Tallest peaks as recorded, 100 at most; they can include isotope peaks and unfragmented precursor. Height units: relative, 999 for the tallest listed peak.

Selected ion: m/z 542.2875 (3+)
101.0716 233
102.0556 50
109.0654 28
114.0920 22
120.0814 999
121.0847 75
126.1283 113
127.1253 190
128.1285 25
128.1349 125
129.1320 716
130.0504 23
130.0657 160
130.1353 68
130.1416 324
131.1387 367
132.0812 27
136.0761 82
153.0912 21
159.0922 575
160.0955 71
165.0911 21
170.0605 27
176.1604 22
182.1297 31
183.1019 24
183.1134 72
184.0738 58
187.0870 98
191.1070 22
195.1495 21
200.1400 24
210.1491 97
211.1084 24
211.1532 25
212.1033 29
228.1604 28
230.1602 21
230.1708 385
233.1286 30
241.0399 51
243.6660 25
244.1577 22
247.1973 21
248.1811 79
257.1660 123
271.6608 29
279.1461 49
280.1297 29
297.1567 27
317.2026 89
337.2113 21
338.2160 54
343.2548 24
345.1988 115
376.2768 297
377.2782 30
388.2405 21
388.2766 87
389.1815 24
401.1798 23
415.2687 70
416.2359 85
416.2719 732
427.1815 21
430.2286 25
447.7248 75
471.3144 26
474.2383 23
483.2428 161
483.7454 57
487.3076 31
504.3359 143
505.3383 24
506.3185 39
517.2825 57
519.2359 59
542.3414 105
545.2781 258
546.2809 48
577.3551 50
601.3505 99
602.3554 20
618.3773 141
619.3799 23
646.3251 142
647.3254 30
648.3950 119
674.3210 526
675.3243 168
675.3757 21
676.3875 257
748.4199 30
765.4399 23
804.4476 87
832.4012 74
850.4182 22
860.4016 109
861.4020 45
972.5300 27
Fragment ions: 376.2768: y1 +K(+229.16) | 504.3359: y2 +Q | 618.3773: y3 +N | 345.1988: b1 +(+229.16)-D | 416.2359: b2 +A | 545.2781: b3 +E | 674.3210: b4 +E | 860.4016: b5 +W | 487.3076: y2-NH3 | 244.1577: y2-NH3 2+ | 601.3505: y3-NH3 | 748.4199: y4-NH3 | 317.2026: a1 | 388.2405: a2 | 517.2825: a3 | 646.3251: a4 | 832.4012: a5 | 101.0716: immonium Q | 102.0556: immonium E | 120.0814: immonium F | 159.0922: immonium W | 230.1708: whole tag | 126.1283: reporter | 127.1253: reporter | 128.1285: reporter | 128.1349: reporter | 129.1320: reporter | 130.1353: reporter | 130.1416: reporter | 131.1387: reporter | 121.0847: immonium F isotope | 160.0955: immonium W isotope | 377.2782: y1 isotope | 505.3383: y2 isotope | 546.2809: b3 isotope | 602.3554: y3-NH3 isotope | 619.3799: y3 isotope | 647.3254: a4 isotope | 675.3243: b4 isotope | 861.4020: b5 isotope
Candidate: (+229.16)-DAEEWFNQK(+229.16) - high
Modified residues: a TMT 6/10/11-plex tag on the N-terminus and a TMT 6/10/11-plex tag on K9 | Chemical formula: C68[13C]8H111N15[15N]2O22 | Matched intensity: 65% | Cleavages seen: 8 of 8 | Organism: Mus musculus | Precursor neutral mass: 1623.841 Da

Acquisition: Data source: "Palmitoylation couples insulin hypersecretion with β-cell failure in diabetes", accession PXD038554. Sample organism: Mus musculus. Experimental condition: material: pancreatic islets; extract: acyl-RAC palmitoylated protein enrichment. The proteins underwent trypsin digestion. Mass spectrometer used: Q Exactive HF.